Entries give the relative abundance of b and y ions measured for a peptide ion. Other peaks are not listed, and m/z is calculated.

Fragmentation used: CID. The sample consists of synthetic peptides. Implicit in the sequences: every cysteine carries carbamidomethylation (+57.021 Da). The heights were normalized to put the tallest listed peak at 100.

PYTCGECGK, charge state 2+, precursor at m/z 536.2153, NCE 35
{"mz": 204.134, "i": 2.0} = y2
{"mz": 261.123, "i": 22.0} = b2
{"mz": 355.633, "i": 3.0} = y6++
{"mz": 362.171, "i": 9.0} = b3
{"mz": 364.165, "i": 11.0} = y3
{"mz": 406.157, "i": 4.0} = y7++
{"mz": 487.689, "i": 9.0} = y8++
{"mz": 493.208, "i": 6.0} = y4
{"mz": 522.202, "i": 14.0} = b4
{"mz": 550.229, "i": 11.0} = y5
{"mz": 579.223, "i": 3.0} = b5
{"mz": 708.266, "i": 7.0} = b6
{"mz": 710.260, "i": 25.0} = y6
{"mz": 811.307, "i": 100.0} = y7
{"mz": 868.296, "i": 3.0} = b7
{"mz": 925.318, "i": 3.0} = b8
{"mz": 974.371, "i": 12.0} = y8

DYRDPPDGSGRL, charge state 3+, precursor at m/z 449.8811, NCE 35
{"mz": 132.102, "i": 2.0} = y1
{"mz": 216.632, "i": 4.0} = y4++
{"mz": 245.143, "i": 5.0} = y5++
{"mz": 275.616, "i": 11.0} = b4++
{"mz": 279.098, "i": 9.0} = b2
{"mz": 288.203, "i": 2.0} = y2
{"mz": 302.656, "i": 1.0} = y6++
{"mz": 324.143, "i": 34.0} = b5++
{"mz": 345.224, "i": 33.0} = y3
{"mz": 351.182, "i": 25.0} = y7++
{"mz": 372.669, "i": 79.0} = b6++
{"mz": 399.709, "i": 100.0} = y8++
{"mz": 430.183, "i": 82.0} = b7++
{"mz": 432.257, "i": 24.0} = y4
{"mz": 435.199, "i": 18.0} = b3
{"mz": 458.693, "i": 4.0} = b8++
{"mz": 489.278, "i": 59.0} = y5
{"mz": 502.209, "i": 14.0} = b9++
{"mz": 530.720, "i": 2.0} = b10++
{"mz": 535.273, "i": 29.0} = y10++
{"mz": 550.226, "i": 76.0} = b4
{"mz": 604.305, "i": 54.0} = y6
{"mz": 608.771, "i": 12.0} = b11++
{"mz": 616.805, "i": 2.0} = y11++
{"mz": 647.278, "i": 36.0} = b5
{"mz": 701.358, "i": 10.0} = y7
{"mz": 859.358, "i": 4.0} = b7

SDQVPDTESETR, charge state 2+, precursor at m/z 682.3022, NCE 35
{"mz": 331.125, "i": 14.0} = b3
{"mz": 430.193, "i": 30.0} = b4
{"mz": 467.709, "i": 2.0} = y8++
{"mz": 492.241, "i": 3.0} = y4
{"mz": 517.243, "i": 1.0} = y9++
{"mz": 581.273, "i": 4.0} = y10++
{"mz": 621.284, "i": 1.0} = y5
{"mz": 638.786, "i": 1.0} = y11++
{"mz": 642.273, "i": 1.0} = b6
{"mz": 722.332, "i": 2.0} = y6
{"mz": 872.363, "i": 2.0} = b8
{"mz": 934.411, "i": 100.0} = y8
{"mz": 1033.480, "i": 6.0} = y9

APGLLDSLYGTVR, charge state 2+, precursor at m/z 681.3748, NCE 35
{"mz": 226.119, "i": 5.0} = b3
{"mz": 274.187, "i": 2.0} = y2
{"mz": 339.203, "i": 16.0} = b4
{"mz": 375.235, "i": 4.0} = y3
{"mz": 432.257, "i": 27.0} = y4
{"mz": 452.287, "i": 17.0} = b5
{"mz": 512.277, "i": 2.0} = y9++
{"mz": 567.314, "i": 16.0} = b6
{"mz": 568.819, "i": 4.0} = y10++
{"mz": 595.320, "i": 43.0} = y5
{"mz": 597.330, "i": 2.0} = y11++
{"mz": 645.856, "i": 74.0} = y12++
{"mz": 654.346, "i": 5.0} = b7
{"mz": 708.404, "i": 17.0} = y6
{"mz": 767.430, "i": 10.0} = b8
{"mz": 795.436, "i": 52.0} = y7
{"mz": 910.463, "i": 100.0} = y8
{"mz": 930.493, "i": 8.0} = b9
{"mz": 987.515, "i": 2.0} = b10
{"mz": 1023.547, "i": 90.0} = y9
{"mz": 1088.562, "i": 1.0} = b11
{"mz": 1136.631, "i": 7.0} = y10
{"mz": 1187.631, "i": 2.0} = b12
{"mz": 1193.652, "i": 24.0} = y11

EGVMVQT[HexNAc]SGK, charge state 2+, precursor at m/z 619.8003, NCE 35
{"mz": 204.134, "i": 16.0} = y2
{"mz": 953.461, "i": 1.0} = y7
{"mz": 1035.466, "i": 100.0} = b8

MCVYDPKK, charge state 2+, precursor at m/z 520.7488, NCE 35
{"mz": 244.147, "i": 1.0} = y4++
{"mz": 275.208, "i": 11.0} = y2
{"mz": 292.078, "i": 46.0} = b2
{"mz": 372.261, "i": 85.0} = y3
{"mz": 391.147, "i": 27.0} = b3
{"mz": 447.696, "i": 2.0} = b7++
{"mz": 455.229, "i": 28.0} = y7++
{"mz": 487.287, "i": 10.0} = y4
{"mz": 554.210, "i": 5.0} = b4
{"mz": 650.351, "i": 53.0} = y5
{"mz": 669.237, "i": 71.0} = b5
{"mz": 749.419, "i": 100.0} = y6
{"mz": 894.385, "i": 8.0} = b7
{"mz": 909.450, "i": 19.0} = y7

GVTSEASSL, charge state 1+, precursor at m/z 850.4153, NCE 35
{"mz": 345.177, "i": 2.2} = b4
{"mz": 377.203, "i": 3.4} = y4
{"mz": 474.219, "i": 14.6} = b5
{"mz": 506.246, "i": 5.6} = y5
{"mz": 545.257, "i": 46.1} = b6
{"mz": 593.278, "i": 18.0} = y6
{"mz": 632.289, "i": 66.3} = b7
{"mz": 694.325, "i": 27.0} = y7
{"mz": 719.321, "i": 100.0} = b8

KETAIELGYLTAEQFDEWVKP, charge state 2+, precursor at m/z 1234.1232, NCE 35
{"mz": 430.230, "i": 3.6} = b4
{"mz": 529.313, "i": 13.3} = y4
{"mz": 543.314, "i": 20.5} = b5
{"mz": 559.808, "i": 3.6} = b10++
{"mz": 645.851, "i": 1.2} = b12++
{"mz": 658.356, "i": 22.9} = y5
{"mz": 672.356, "i": 18.1} = b6
{"mz": 710.372, "i": 4.8} = b13++
{"mz": 731.864, "i": 4.8} = y12++
{"mz": 773.383, "i": 9.6} = y6
{"mz": 774.401, "i": 6.0} = b14++
{"mz": 785.440, "i": 33.7} = b7
{"mz": 813.396, "i": 7.2} = y13++
{"mz": 841.907, "i": 8.4} = y14++
{"mz": 842.462, "i": 38.5} = b8
{"mz": 847.935, "i": 6.0} = b15++
{"mz": 898.449, "i": 4.8} = y15++
{"mz": 905.449, "i": 3.6} = b16++
{"mz": 920.451, "i": 20.5} = y7
{"mz": 962.970, "i": 4.8} = y16++
{"mz": 969.970, "i": 20.5} = b17++
{"mz": 1005.525, "i": 81.9} = b9
{"mz": 1019.512, "i": 3.6} = y17++
{"mz": 1048.510, "i": 24.1} = y8
{"mz": 1055.031, "i": 21.7} = y18++
{"mz": 1063.010, "i": 16.9} = b18++
{"mz": 1105.554, "i": 13.3} = y19++
{"mz": 1112.544, "i": 43.4} = b19++
{"mz": 1118.609, "i": 100.0} = b10
{"mz": 1170.076, "i": 37.4} = y20++
{"mz": 1176.592, "i": 71.1} = b20++
{"mz": 1177.552, "i": 53.0} = y9
{"mz": 1219.657, "i": 53.0} = b11
{"mz": 1248.589, "i": 15.7} = y10
{"mz": 1290.694, "i": 47.0} = b12
{"mz": 1349.637, "i": 69.9} = y11
{"mz": 1419.737, "i": 37.4} = b13
{"mz": 1462.721, "i": 44.6} = y12
{"mz": 1547.795, "i": 32.5} = b14
{"mz": 1625.785, "i": 28.9} = y13
{"mz": 1682.806, "i": 81.9} = y14
{"mz": 1694.864, "i": 10.8} = b15
{"mz": 1795.890, "i": 36.1} = y15
{"mz": 1809.891, "i": 27.7} = b16
{"mz": 1924.933, "i": 14.5} = y16
{"mz": 1938.933, "i": 28.9} = b17